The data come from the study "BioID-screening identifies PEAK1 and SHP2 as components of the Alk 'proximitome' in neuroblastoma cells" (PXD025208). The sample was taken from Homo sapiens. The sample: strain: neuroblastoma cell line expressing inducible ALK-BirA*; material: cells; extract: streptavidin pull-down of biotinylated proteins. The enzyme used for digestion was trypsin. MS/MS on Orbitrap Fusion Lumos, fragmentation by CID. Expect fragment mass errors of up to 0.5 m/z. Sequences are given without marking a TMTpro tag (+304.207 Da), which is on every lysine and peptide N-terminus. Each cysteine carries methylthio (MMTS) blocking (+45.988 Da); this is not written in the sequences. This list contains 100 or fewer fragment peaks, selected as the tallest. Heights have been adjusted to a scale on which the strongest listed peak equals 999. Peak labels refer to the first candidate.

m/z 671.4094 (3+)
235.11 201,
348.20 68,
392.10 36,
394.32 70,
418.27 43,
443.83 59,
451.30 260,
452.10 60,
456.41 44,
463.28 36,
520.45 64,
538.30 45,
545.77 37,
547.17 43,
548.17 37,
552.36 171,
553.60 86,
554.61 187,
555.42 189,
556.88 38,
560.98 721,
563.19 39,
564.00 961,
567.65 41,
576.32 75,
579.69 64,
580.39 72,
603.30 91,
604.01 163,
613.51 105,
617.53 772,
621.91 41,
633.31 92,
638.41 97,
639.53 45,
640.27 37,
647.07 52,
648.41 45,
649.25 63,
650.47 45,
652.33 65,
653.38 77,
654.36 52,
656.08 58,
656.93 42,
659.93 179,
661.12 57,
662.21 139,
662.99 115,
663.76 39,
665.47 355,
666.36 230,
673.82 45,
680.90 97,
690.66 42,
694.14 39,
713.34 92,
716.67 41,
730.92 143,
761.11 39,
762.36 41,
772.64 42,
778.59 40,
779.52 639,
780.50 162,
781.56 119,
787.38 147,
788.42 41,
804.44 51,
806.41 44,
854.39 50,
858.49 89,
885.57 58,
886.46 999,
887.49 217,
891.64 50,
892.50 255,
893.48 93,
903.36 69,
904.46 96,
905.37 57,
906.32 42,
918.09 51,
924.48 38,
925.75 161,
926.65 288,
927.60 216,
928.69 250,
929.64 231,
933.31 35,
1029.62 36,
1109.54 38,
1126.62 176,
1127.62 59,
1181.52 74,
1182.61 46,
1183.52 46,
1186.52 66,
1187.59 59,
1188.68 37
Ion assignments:
mz,ion
451.30,y1
452.10,y1 13C
463.28,b2
552.36,y2
560.98,b9(2+)
564.00,y7(2+)
576.32,b3
613.51,y8(2+)
617.53,b10(2+)
633.31,b4
665.47,precursor-H2O(3+)
666.36,y3
673.82,b11(2+)
730.92,b12(2+)
779.52,y4
780.50,y4 13C
787.38,b6
788.42,b6 13C
886.46,b7
887.49,b7 13C
892.50,y5
893.48,y5 13C
1029.62,y6
1126.62,y7
1127.62,y7 13C
Leading candidate: SALGPGVPHIINTK
Confidence in the match: firm
Modified residues: only the fixed ones
Chemical formula: C79[13C]14H156N20[15N]4O24
Monoisotopic mass: 2011.2075 Da
Precursor mass error: -0.6 ppm
Matched intensity: 54%
Bond coverage: 11 of 13
Protein: DNA-directed RNA polymerase I subunit RPA49 (POLR1E, Q9GZS1)
Location: 296-309
Observed mass: 2011.206 Da
Stretches of unproven order: S1-A2, P5-G6